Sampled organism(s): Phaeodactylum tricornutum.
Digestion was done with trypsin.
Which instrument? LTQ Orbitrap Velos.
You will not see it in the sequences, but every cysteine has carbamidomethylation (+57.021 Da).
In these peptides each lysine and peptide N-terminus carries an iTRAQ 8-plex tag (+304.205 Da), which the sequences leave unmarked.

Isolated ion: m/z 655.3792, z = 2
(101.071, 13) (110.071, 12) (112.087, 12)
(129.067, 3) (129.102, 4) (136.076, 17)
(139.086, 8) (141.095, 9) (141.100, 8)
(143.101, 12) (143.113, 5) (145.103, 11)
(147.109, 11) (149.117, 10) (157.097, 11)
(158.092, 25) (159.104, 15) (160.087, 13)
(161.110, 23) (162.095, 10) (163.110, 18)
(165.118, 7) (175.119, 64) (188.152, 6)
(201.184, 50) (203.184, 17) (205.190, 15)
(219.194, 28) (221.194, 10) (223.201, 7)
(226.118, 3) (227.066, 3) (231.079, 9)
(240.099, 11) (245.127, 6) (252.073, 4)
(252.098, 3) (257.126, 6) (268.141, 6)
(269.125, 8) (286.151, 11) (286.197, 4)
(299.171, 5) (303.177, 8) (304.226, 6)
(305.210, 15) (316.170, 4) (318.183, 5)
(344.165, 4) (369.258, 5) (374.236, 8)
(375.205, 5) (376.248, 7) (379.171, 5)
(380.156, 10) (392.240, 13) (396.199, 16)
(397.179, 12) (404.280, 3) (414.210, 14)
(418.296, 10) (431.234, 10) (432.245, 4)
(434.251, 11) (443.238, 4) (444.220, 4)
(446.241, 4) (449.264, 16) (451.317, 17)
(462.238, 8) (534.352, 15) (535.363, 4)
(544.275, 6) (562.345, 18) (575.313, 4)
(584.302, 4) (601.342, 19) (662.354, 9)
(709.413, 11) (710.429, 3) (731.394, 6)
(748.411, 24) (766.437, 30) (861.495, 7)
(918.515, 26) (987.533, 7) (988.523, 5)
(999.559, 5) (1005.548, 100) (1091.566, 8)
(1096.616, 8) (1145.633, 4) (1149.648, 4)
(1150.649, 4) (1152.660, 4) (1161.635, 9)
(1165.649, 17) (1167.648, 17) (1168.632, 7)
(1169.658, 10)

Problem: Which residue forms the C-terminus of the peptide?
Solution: Arginine, R.

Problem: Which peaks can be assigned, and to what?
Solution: 175.119 y1+ +R, 303.177 y2+ +Q, 431.234 y3+ +Q, 601.342 y5+ +GI, 748.411 y6+ +F, 861.495 y7+ +L, 918.515 y8+ +G, 392.240 b1+ +S, 449.264 b2+ +G, 562.345 b3+ +L, 709.413 b4+ +F, 766.437 b5+ +G, 158.092 y1-NH3+, 286.151 y2-NH3+, 414.210 y3-NH3+, 731.394 y6-NH3+, 534.352 a3+, 299.171 int. GIQ, 318.183 int. GLF, 446.241 int. FGIQ, 101.071 imm. Q, 112.087 imm. R-NH3, 305.210 cleaved tag

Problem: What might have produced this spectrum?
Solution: SGLFGIQQR
Assignment confidence: high

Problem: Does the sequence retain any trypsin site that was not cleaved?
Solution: Count: 0.